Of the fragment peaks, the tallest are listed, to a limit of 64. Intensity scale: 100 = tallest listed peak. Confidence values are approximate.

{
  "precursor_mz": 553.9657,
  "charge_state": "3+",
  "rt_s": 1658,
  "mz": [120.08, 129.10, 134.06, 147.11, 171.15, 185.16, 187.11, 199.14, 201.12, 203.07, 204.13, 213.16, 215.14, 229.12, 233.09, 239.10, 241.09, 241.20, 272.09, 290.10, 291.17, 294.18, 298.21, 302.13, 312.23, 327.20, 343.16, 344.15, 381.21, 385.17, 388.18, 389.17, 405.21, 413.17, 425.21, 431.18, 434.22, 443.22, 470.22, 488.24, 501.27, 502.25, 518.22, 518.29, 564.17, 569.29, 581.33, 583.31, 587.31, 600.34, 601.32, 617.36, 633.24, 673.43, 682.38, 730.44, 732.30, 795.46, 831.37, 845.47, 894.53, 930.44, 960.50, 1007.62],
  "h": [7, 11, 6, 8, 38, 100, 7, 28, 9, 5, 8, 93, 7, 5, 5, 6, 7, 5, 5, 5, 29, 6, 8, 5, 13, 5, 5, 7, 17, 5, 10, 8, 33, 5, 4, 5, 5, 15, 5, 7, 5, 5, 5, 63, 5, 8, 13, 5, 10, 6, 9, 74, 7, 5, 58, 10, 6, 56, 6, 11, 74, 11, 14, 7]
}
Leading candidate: VVVSDSLDDIVLNSGK (confidence 99%)
Mods: none; Monoisotopic mass: 1658.8727 Da; Precursor mass error: +1.6 ppm; Intensity explained: 68%; Bonds covered: 12 of 15; Observed mass: 1658.875 Da; Residues the ladder does not order: S4-S6
Peaks accounted for:
* 129.10 = y1-H2O
* 147.11 = y1
* 171.15 = a2
* 185.16 = internal IV-CO
* 187.11 = y2-NH3
* 199.14 = b2
* 201.12 = internal SL
* 203.07 = internal SD
* 204.13 = y2
* 213.16 = internal IV
* 229.12 = internal LD
* 272.09 = internal SDS-H2O
* 290.10 = internal SDS
* 291.17 = y3
* 298.21 = b3
* 302.13 = internal VSD
* 327.20 = internal VLN
* 344.15 = internal LDD
* 388.18 = y4-NH3
* 389.17 = internal VSDS
* 405.21 = y4
* 431.18 = internal DSLD
* 501.27 = y5-NH3
* 518.29 = y5
* 569.29 = b6-H2O
* 587.31 = b6
* 600.34 = y6-NH3
* 617.36 = y6
* 682.38 = b7-H2O
* 730.44 = y7
* 845.47 = y8
* 930.44 = b9
* 960.50 = y9

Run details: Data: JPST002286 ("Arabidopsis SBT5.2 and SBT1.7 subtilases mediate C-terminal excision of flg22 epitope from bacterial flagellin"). Sample details: organism: Arabidopsis thaliana; strain: Columbia; material: native 2D gel piece of submerged culture medium; genotype: wild type; medium: B5 liquid medium with 1% sucrose; extract: in-gel Lys-C/trypsin digest. Cleaved with trypsin. Fragment spectra were generated by HCD and measured on Q Exactive.